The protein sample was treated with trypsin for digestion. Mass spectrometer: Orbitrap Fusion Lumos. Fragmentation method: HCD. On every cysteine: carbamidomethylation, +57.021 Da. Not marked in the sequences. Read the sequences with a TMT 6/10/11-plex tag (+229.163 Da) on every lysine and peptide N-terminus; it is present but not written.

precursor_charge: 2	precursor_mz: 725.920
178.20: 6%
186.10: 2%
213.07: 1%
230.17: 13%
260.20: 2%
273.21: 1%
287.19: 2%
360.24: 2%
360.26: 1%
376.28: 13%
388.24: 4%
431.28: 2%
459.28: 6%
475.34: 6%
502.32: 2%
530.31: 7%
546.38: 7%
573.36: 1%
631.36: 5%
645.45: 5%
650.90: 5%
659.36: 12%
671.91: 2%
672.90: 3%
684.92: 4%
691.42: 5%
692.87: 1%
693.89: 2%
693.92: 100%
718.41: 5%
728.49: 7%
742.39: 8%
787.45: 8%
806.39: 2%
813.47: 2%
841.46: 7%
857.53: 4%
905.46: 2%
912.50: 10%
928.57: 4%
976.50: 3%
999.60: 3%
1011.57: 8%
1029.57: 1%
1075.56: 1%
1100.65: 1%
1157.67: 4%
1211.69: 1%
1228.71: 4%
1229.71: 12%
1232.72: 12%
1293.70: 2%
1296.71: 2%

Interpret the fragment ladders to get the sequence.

The uncharged mass of the precursor at m/z 725.920 (2+) is 1449.825 Da.

The y ions, taken from the C-terminus, build up from water plus a proton (19.018):
y1 376.28: +357.26 = K(+229.16)
y2 475.34: +99.06 = V
y3 546.38: +71.04 = A
y4 645.45: +99.07 = V
Step from the last y ion to MH+: 805.38 = an unresolved gap

Reading the b ions from the N-terminus, with a proton (1.007) as the start:
b1 287.19: +286.18 = G with the terminal +229.16
b2 388.24: +101.05 = T
b3 459.28: +71.04 = A
b4 530.31: +71.03 = A
b5 659.36: +129.05 = E
b6 806.39: +147.03 = M(+15.99)
b7 905.46: +99.07 = V
b8 976.50: +71.04 = A
b9 1075.56: +99.06 = V
The last b ion falls 357.26 short of MH+ minus water, which corresponds to K(+229.16)

The peptide GTAAEM(ox)VAVK is the match, with a theoretical mass of 1449.827 Da.

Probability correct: 99%
Peak identities:
y1 376.28
y2 475.34
y3 546.38
y4 645.45
b1 287.19
b2 388.24
b3 459.28
b4 530.31
b5 659.36
b6 806.39
b7 905.46
b8 976.50
b9 1075.56
y5-CH4SO 728.49
y6-CH4SO 857.53
y7-CH4SO 928.57
y8-CH4SO 999.60
y9-CH4SO 1100.65
b6-CH4SO 742.39
b7-CH4SO 841.46
b8-CH4SO 912.50
b9-CH4SO 1011.57
a2 360.24
a3 431.28
a4 502.32
a5 631.36
parent-CH4SO²⁺ 693.92
whole tag 230.17